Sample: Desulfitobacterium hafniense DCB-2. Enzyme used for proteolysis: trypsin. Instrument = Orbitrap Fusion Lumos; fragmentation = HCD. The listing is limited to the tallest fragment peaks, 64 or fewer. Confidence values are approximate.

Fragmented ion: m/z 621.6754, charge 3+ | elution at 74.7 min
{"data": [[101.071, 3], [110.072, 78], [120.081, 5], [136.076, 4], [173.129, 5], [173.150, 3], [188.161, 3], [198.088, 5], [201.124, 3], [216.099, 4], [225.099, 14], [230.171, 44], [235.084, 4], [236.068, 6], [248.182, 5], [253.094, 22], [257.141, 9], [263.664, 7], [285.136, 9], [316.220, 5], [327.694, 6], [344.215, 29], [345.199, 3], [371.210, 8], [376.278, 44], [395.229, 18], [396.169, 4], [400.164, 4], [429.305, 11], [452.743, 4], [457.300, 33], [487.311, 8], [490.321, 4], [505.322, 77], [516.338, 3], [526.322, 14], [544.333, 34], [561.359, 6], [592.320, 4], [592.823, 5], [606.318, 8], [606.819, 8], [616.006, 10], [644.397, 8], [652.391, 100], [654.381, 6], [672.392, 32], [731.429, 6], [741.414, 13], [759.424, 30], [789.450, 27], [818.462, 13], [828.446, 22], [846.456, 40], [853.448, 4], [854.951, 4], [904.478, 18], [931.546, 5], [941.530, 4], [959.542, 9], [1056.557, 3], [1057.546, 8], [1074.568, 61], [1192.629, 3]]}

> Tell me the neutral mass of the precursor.
1862.004 Da, the result of (m/z minus 1.00728) times 3.

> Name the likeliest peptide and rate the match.
[+229.1629]-NLSQSSIDHFEK[+229.1629]
ID confidence: 0.99
Not ruled out: none

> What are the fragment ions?
y1 +K[+229.1629]: 376.278
y2 +E: 505.322
y3 +F: 652.391
y4 +H: 789.450
y4²⁺: 395.229
y5 +D: 904.478
y5²⁺: 452.743
b1 +[+229.1629]-N: 344.215
b2 +L: 457.300
b3 +S: 544.333
b4 +Q: 672.392
b5 +S: 759.424
b6 +S: 846.456
b7 +I: 959.542
b8 +D: 1074.568
b9²⁺ +H: 606.318
y2-H2O: 487.311
b3-H2O: 526.322
b4-H2O: 654.381
b5-H2O: 741.414
b6-H2O: 828.446
b7-H2O: 941.530
b8-H2O: 1056.557
b8-NH3: 1057.546
a1: 316.220
a2: 429.305
a3: 516.338
a4: 644.397
a5: 731.429
a6: 818.462
a7: 931.546
prec-NH3³⁺: 616.006
int LS-CO: 173.129
int SQ-H2O: 198.088
int LS: 201.124
int SQ: 216.099
int DH-CO: 225.099
int DH: 253.094
int HF-CO: 257.141
int HF: 285.136
int DHF: 400.164
immonium Q: 101.071
immonium H: 110.072
immonium F: 120.081
tag ion: 230.171
b9²⁺ isotope: 606.819

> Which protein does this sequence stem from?
GCN5-related N-acetyltransferase (Dhaf_3046, B8G008), residues 182 to 193.

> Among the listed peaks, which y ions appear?
y1, y2, y3, y4 and y5.

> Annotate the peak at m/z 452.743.
You are looking at y5²⁺ at m/z 452.743, which corresponds to the last 5 residues (DHFEK), charge 2+.